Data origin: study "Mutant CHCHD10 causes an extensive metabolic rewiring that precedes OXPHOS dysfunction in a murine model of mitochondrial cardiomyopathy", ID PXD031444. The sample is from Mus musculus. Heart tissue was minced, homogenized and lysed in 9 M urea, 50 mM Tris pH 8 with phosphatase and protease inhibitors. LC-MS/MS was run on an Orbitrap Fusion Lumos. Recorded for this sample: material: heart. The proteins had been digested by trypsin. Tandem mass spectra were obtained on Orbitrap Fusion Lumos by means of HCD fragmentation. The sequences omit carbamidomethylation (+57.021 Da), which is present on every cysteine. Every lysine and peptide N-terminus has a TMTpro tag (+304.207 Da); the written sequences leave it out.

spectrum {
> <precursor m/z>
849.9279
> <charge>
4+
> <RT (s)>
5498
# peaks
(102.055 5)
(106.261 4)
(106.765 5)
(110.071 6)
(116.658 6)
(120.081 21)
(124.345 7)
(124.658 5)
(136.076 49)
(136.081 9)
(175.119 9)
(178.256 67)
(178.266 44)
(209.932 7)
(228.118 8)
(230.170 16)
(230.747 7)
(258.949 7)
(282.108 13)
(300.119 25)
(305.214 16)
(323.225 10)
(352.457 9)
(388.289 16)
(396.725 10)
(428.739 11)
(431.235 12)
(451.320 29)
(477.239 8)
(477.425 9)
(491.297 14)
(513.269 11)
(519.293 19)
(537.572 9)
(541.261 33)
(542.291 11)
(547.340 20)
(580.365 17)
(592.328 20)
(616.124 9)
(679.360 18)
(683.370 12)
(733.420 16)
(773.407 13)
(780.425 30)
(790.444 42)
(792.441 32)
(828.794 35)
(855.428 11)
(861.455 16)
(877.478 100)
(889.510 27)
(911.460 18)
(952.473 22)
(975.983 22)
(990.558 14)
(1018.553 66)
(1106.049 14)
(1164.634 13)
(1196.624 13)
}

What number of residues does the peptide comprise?
20 residues in total.

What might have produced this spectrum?
TGESLCYAFIEFEKEEDCEK, confident, 99%

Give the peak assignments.
imm(Y) (136.08); b5+ (792.44); y1+ (451.32); y10++ (975.98); b6+ (952.47); imm(F) (120.08); b3+ (592.33); y9++ (911.46); b4+ (679.36); y2+ (580.37); whole tag (305.21); y12++ (1106.05); y7++ (773.41); y4+ (855.43); imm(E) (102.06)

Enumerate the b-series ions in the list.
b3, b4, b5 and b6.

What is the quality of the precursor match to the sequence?
theoretical_mz=849.9254; error=+3.0 ppm.